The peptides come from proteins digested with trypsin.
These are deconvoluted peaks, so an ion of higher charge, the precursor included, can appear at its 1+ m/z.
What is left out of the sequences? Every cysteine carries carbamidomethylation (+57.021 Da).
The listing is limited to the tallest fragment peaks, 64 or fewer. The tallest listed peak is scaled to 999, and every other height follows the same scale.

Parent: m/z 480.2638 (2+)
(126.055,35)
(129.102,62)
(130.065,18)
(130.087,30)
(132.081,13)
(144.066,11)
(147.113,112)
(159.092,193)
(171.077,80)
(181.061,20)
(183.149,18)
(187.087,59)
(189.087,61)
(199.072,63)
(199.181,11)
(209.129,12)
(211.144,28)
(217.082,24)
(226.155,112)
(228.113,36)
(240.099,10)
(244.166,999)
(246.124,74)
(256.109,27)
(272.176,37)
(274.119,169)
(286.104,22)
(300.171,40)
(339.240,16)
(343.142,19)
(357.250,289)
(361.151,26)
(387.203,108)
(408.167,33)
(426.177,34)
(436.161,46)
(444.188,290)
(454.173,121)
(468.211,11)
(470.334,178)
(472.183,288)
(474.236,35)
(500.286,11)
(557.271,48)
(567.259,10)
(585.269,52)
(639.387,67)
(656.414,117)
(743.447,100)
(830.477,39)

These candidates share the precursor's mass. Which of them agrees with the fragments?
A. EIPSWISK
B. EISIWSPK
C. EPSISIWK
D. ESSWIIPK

Final answer: D, ESSWIIPK. b and y ion matches: 2 for A, 3 for B, 2 for C and 8 for D.

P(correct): 0.99
Assigned peaks:
y1-H2O: 129.102
y1-NH3: 130.087
y1: 147.113
immonium W: 159.092
int IP-CO: 183.149
a2: 189.087
b2-H2O: 199.072
int IP: 211.144
b2: 217.082
y2-H2O: 226.155
y2: 244.166
int SW-CO: 246.124
int SW-H2O: 256.109
int WI-CO: 272.176
int SW: 274.119
b3-H2O: 286.104
int WI: 300.171
y3-H2O: 339.240
int SSW-H2O: 343.142
y3: 357.250
int SSW: 361.151
int SWI: 387.203
y4: 470.334
b4-H2O: 472.183
int SSWI: 474.236
int SWII: 500.286
b5-H2O: 585.269
y5-NH3: 639.387
y5: 656.414
y6: 743.447
y7: 830.477